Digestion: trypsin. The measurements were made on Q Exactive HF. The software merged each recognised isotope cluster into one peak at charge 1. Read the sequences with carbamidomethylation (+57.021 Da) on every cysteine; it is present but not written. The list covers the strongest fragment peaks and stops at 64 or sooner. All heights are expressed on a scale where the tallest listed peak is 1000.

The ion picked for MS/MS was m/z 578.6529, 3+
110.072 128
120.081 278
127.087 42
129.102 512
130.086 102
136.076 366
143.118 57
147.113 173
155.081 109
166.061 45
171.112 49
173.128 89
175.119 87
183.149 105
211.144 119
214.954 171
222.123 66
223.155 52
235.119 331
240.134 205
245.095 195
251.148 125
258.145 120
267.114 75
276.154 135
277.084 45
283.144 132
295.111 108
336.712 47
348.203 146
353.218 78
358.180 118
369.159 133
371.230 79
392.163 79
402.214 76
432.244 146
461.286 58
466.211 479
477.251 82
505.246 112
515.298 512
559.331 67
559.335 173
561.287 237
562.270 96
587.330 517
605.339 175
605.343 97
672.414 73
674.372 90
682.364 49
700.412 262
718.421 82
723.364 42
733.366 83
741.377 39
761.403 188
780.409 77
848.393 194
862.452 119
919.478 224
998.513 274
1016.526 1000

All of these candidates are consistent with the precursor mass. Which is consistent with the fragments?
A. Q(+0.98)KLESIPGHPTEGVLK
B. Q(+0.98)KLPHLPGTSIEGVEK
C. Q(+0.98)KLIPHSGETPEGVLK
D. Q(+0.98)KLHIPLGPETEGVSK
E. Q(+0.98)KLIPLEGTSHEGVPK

Answer B: Q(+0.98)KLPHLPGTSIEGVEK. For the b and y ions, the match counts are 4 for A, 15 for B, 6 for C, 6 for D and 4 for E.

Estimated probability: 0.98
Ion assignments:
  110.07 imm(H)
  127.09 int PG-CO
  129.10 y1-H2O
  130.09 y1-NH3
  147.11 y1
  155.08 int PG
  183.15 int LP-CO
  211.14 int LP
  223.16 int HL-CO
  235.12 int PH
  240.13 b2-H2O
  251.15 int HL
  258.15 b2
  276.15 y2
  348.20 int LPH
  353.22 b3-H2O
  371.23 b3
  432.24 y4
  461.29 int LPHL
  561.29 y5
  587.33 b11(2+)
  605.34 b5
  674.37 y6
  682.36 y13(2+)
  700.41 b6-H2O
  718.42 b6
  761.40 y7
  862.45 y8
  919.48 y9
  998.51 y10-H2O
  1016.53 y10